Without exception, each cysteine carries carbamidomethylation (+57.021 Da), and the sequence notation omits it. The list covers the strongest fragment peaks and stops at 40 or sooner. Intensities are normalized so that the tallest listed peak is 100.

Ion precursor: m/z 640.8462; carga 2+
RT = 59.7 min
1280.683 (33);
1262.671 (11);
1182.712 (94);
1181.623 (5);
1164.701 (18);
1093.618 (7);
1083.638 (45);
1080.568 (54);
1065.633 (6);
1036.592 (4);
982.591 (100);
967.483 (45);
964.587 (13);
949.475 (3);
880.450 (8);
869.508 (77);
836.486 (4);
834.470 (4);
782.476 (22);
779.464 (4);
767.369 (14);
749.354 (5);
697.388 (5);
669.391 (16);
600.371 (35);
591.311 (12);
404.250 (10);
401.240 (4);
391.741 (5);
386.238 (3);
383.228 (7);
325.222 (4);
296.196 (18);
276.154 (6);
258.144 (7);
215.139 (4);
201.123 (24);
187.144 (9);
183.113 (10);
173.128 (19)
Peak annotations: 276.154 -> y2, 404.250 -> y3, 600.371 -> y5, 767.369 -> y6, 880.450 -> y7, 967.483 -> y8, 1080.568 -> y9, 1181.623 -> y10, 591.311 -> y10²⁺, 201.123 -> b2, 401.240 -> b4, 258.144 -> y2-H2O, 386.238 -> y3-H2O, 669.391 -> y6-H3PO4, 749.354 -> y6-H2O, 782.476 -> y7-H3PO4, 391.741 -> y7-H3PO4²⁺, 869.508 -> y8-H3PO4, 949.475 -> y8-H2O, 982.591 -> y9-H3PO4, 1083.638 -> y10-H3PO4, 183.113 -> b2-H2O, 296.196 -> b3-H2O, 383.228 -> b4-H2O, 779.464 -> b8-H3PO4, 173.128 -> a2, 1280.683 -> prec, 187.144 -> int(TL-CO), 215.139 -> int(TL), 325.222 -> int(PVK)
Possible identities:
#1 VTLSLS(+79.97)PVKEK (99%)
Mods: phosphorylation on S6; Theoretical neutral mass: 1279.6789 Da; Precursor error: -0.8 ppm; Share of listed intensity explained: 79%; Bonds covered: 8 of 10; Neutral mass: 1279.678 Da

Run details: The specimen is from Carassius carassius. The protease here was trypsin. The peptides were measured on Q Exactive.